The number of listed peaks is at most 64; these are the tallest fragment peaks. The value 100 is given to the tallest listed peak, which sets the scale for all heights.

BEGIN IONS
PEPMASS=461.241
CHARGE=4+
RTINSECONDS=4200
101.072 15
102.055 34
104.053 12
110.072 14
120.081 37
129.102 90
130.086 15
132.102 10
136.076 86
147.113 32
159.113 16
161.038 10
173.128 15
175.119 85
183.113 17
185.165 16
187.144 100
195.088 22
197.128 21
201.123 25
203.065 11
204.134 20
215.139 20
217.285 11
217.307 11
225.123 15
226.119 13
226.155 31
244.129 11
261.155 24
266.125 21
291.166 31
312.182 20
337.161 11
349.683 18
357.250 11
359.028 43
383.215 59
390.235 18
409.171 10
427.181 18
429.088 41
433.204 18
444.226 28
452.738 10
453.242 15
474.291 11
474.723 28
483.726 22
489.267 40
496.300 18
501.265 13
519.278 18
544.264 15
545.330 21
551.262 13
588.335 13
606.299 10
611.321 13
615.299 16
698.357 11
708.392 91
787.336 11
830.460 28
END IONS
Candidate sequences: {"GHAAFTSDPKPTIEVSGK": 0.99}
PTMs: none; Matched intensity: 26%; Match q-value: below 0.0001; Protein's organism: Homo sapiens; Measured neutral mass: 1840.935 Da; Stretches of unproven order: G1-H2, F5-D8, P9-K10, P11-I13
Fragment ions:
* 129.102 = y1-H2O
* 120.081 = imm. F
* 102.055 = imm. E
* 147.113 = y1
* 291.166 = y3
* 830.460 = y8
* 195.088 = b2
* 266.125 = b3
* 204.134 = y2
* 519.278 = y5
* 390.235 = y4
* 130.086 = y1-NH3
* 110.072 = imm. H
* 501.265 = y5-H2O
* 337.161 = b4
* 787.336 = b8

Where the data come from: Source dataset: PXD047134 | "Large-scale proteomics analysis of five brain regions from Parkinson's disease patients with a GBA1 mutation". Organism: Homo sapiens. Recorded for this sample: material: brain tissue; clinical group: control. Proteins were cut into peptides with trypsin. Spectra from Q Exactive HF, fragmentation method HCD.